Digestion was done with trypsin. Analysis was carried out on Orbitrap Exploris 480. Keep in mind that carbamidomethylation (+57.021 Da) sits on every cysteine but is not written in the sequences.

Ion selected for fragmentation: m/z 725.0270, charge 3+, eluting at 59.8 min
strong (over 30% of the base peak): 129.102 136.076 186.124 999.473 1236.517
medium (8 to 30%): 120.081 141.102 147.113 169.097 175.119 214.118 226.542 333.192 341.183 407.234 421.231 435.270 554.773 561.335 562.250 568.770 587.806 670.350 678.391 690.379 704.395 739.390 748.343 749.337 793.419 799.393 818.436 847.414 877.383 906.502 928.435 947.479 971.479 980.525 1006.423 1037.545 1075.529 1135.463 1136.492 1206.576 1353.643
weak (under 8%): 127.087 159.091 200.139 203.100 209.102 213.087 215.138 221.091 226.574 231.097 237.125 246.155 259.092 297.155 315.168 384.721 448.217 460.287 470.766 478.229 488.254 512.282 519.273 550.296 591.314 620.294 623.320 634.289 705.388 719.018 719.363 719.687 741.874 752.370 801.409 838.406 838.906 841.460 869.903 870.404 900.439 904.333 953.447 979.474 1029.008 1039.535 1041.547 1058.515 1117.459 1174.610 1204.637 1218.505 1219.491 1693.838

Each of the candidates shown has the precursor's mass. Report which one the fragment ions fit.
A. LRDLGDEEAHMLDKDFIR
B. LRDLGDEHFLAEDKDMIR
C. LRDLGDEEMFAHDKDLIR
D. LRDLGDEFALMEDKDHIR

Answer: A
b and y ions matched in the spectrum: 20 for A, 5 for B, 7 for C and 5 for D.

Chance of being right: 99%
Fragment ions:
175.12  y1
435.27  y3
550.30  y4
678.39  y5
793.42  y6
906.50  y7
1037.55  y8
519.27  y8 2+
1174.61  y9
587.81  y9 2+
623.32  y10 2+
752.37  y12 2+
670.35  b6
799.39  b7
928.44  b8
999.47  b9
568.77  b10 2+
634.29  b11 2+
748.34  b13 2+
869.90  b15 2+
127.09  b2-NH3 2+
900.44  a8
971.48  a9
719.02  prec-H2O 3+
488.25  int. MLDK
120.08  imm(F)
870.40  b15 2+ 13C
Probable second peptide in the scan: NVTEEEWNDWK, charge 2, m/z 725.32; its peaks: y1 147.11, b2 214.12, b3 315.17, y2 333.19, y3 448.22, y6 877.38, y7 1006.42, y8 1135.46, y9 1236.52